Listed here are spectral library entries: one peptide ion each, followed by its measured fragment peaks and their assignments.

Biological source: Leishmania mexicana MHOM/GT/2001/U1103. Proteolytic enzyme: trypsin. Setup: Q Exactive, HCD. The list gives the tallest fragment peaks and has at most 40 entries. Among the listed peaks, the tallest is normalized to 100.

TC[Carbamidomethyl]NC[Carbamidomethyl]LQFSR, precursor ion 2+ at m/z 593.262
1095.431 (10) | 1085.452 (3) | 1084.464 (8) y_8 | 1067.437 (4) y_8-17 |
935.411 (4) | 924.435 (100) y_7 | 924.285 (3) | 907.412 (23) y_7-17 |
862.790 (3) | 833.417 (2) | 810.393 (45) y_6 | 793.373 (3) y_6-17 |
650.362 (45) y_5 | 630.552 (3) | 537.279 (44) y_4 | 536.161 (3) b_4 |
520.252 (14) y_4-17 | 519.263 (2) y_4-18 | 516.223 (3) internal-NC[Carbamidomethyl]LQ | 435.112 (8) internal-C[Carbamidomethyl]NC[Carbamidomethyl] |
418.085 (3) | 409.219 (36) y_3 | 402.180 (7) internal-C[Carbamidomethyl]LQ | 392.192 (8) y_3-17 |
388.165 (10) internal-NC[Carbamidomethyl]L | 376.128 (7) b_3 | 355.069 (3) | 344.106 (3) |
327.074 (3) | 275.081 (28) internal-C[Carbamidomethyl]N | 262.151 (19) y_2 | 262.086 (32) b_2 |
258.055 (4) | 246.127 (4) | 245.124 (4) y_2-17 | 242.150 (3) internal-LQ |
234.091 (11) a_2 | 230.059 (4) | 227.049 (15) | 210.022 (7)
Posterior probability: 99%

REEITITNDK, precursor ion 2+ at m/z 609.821
1073.523 (50) b_9 13C | 1072.525 (46) b_9 | 1055.486 (13) b_9-17 | 1000.538 (18) |
978.454 (16) | 958.494 (44) | 957.501 (18) b_8 | 929.497 (15) a_8 |
913.474 (15) | 876.412 (15) | 843.455 (42) b_7 | 826.442 (15) b_7-17 |
825.440 (14) b_7-18 | 815.455 (36) a_7 | 799.432 (17) | 742.405 (44) b_6 |
714.413 (85) a_6 | 633.253 (71) | 629.327 (100) b_5 | 612.309 (15) b_5-17 |
601.810 (16) | 601.324 (21) | 588.807 (18) | 585.300 (41) |
528.278 (19) b_4 | 495.293 (16) | 477.228 (43) y_4 | 447.188 (16) |
415.192 (43) b_3 | 398.166 (18) b_3-17 | 376.182 (36) y_3 | 359.153 (30) y_3-17 |
355.068 (17) | 262.138 (90) y_2 | 244.165 (97) | 244.128 (18) y_2-18 |
241.129 (13) | 226.154 (15) | 217.133 (17) | 186.124 (69)
Posterior probability: 99%

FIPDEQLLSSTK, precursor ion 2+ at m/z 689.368
1117.574 (82) y_10 | 1050.989 (10) | 1020.515 (82) y_9 | 980.625 (10) |
905.487 (66) y_8 | 776.451 (36) y_7 | 759.440 (12) | 696.351 (14) internal-PDEQLL |
648.393 (45) y_6 | 583.273 (42) internal-PDEQL | 555.271 (17) | 549.761 (10) |
535.308 (50) y_5 | 470.190 (55) internal-PDEQ | 422.279 (8) | 422.227 (79) y_4 |
371.194 (14) internal-EQL | 359.157 (11) | 353.180 (12) internal-EQL-18 | 344.660 (9) |
342.130 (48) internal-PDE | 335.193 (47) y_3 | 314.132 (9) | 261.159 (11) b_2 |
248.160 (20) y_2 | 245.078 (8) internal-DE | 242.151 (9) internal-QL | 240.097 (10) |
233.165 (100) a_2 | 233.144 (8) | 213.087 (68) internal-PD | 211.640 (7) |
200.062 (7) | 185.092 (42) internal-PD-28
Posterior probability: 99%

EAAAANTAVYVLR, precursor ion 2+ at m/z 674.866
1148.640 (21) y_11 | 1092.538 (9) | 1077.607 (51) y_10 | 1060.586 (9) y_10-17 |
1006.567 (86) y_9 | 989.536 (20) y_9-17 | 988.557 (5) y_9-18 | 945.467 (10) |
935.531 (100) y_8 | 928.438 (10) | 918.505 (28) y_8-17 | 917.519 (9) y_8-18 |
821.489 (55) y_7 | 817.403 (18) | 720.440 (64) y_6 | 649.402 (40) y_5 |
550.336 (40) y_4 | 403.230 (12) | 387.271 (12) y_3 | 386.204 (10) internal-NTAV |
369.178 (5) | 343.160 (16) b_4 | 340.162 (9) | 325.150 (33) b_4-18 |
298.140 (9) | 297.155 (19) | 288.201 (15) y_2 | 287.134 (11) internal-ANT |
272.124 (38) b_3 | 271.176 (13) y_2-17 | 263.140 (9) internal-VY | 257.125 (22) internal-AAN |
254.113 (33) b_3-18 | 226.118 (26) | 216.098 (14) internal-NT | 214.119 (12) internal-AAA |
201.087 (49) b_2 | 197.129 (9) | 186.087 (29) internal-AN | 183.077 (19) b_2-18
Posterior probability: 99%